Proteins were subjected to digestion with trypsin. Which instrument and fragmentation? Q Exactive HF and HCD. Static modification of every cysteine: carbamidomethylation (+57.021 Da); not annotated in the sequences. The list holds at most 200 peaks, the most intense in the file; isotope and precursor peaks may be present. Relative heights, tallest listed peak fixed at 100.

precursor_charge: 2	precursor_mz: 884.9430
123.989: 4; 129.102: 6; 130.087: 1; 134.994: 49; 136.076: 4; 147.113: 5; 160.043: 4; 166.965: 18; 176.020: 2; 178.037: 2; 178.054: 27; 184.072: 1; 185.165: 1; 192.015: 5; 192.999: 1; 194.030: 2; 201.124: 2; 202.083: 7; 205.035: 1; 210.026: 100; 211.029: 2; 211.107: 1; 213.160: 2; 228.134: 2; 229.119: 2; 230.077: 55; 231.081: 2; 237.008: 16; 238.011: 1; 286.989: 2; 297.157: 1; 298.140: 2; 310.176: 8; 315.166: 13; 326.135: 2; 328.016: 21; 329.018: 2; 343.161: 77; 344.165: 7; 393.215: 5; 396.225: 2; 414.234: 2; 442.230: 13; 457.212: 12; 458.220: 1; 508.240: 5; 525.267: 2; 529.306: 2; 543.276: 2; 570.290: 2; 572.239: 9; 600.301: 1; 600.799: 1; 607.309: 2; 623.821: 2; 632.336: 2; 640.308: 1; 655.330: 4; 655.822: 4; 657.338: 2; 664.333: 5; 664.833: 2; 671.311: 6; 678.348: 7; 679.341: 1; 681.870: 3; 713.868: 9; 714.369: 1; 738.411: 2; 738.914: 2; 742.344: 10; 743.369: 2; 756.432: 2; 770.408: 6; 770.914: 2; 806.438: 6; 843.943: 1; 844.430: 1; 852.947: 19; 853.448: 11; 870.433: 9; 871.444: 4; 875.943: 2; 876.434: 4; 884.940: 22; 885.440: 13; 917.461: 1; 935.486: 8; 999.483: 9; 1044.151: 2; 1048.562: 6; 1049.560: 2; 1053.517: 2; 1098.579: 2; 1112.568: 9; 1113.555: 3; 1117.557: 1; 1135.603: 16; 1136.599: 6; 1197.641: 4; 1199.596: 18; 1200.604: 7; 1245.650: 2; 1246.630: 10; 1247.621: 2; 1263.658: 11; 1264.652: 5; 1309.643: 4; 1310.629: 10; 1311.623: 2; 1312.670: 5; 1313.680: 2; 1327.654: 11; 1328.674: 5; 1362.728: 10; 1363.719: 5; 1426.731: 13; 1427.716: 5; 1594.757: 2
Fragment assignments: 129.102 is y1-H2O; 130.087 is y1-NH3; 136.076 is imm(Y); 147.113 is y1; 185.165 is internal-IV-CO; 201.124 is internal-SL; 202.083 is a2; 213.160 is internal-IV; 228.134 is internal-VQ; 229.119 is internal-DI; 230.077 is b2; 231.081 is b2 13C; 310.176 is y2; 315.166 is a3; 326.135 is b3-NH3; 343.161 is b3; 344.165 is b3 13C; 393.215 is y3-CH4SO; 414.234 is a4; 442.230 is b4; 457.212 is y3; 458.220 is y3 13C; 508.240 is y4-CH4SO; 570.290 is b5; 572.239 is y4; 600.301 is y10^2; 600.799 is y10^2 13C; 607.309 is y5-CH4SO; 632.336 is y11-CH4SO^2; 655.330 is y11-H2O^2; 655.822 is y11-NH3^2; 664.333 is y11^2; 664.833 is y11^2 13C; 671.311 is y5; 678.348 is y6-CH4SO; 681.870 is y12-CH4SO^2; 713.868 is y12^2; 714.369 is y12^2 13C; 742.344 is y6; 770.408 is b7; 806.438 is y7-CH4SO; 852.947 is prec-CH4SO^2; 853.448 is prec-CH4SO^2 13C; 870.433 is y7; 875.943 is prec-H2O^2; 876.434 is prec-NH3^2; 884.940 is prec^2; 885.440 is prec^2 13C; 935.486 is y8-CH4SO; 999.483 is y8; 1048.562 is y9-CH4SO; 1049.560 is y9-CH4SO 13C; 1098.579 is b10; 1112.568 is y9; 1135.603 is y10-CH4SO; 1136.599 is y10-CH4SO 13C; 1197.641 is b11; 1199.596 is y10; 1200.604 is y10 13C; 1263.658 is y11-CH4SO; 1264.652 is y11-CH4SO 13C; 1309.643 is y11-H2O; 1310.629 is y11-NH3; 1311.623 is y11-NH3 13C; 1312.670 is b12; 1313.680 is b12 13C; 1327.654 is y11; 1362.728 is y12-CH4SO; 1426.731 is y12
Best match: NDIVQSLEKAVDM[Oxidation]YK (confidence 0.99)
Formula: C76H125N19O27S | Mass error: +0.1 ppm | Intensity explained: 62% | Bonds covered: 13 of 14 | Measured neutral mass: 1767.871 Da | Order taken from the database: N1-D2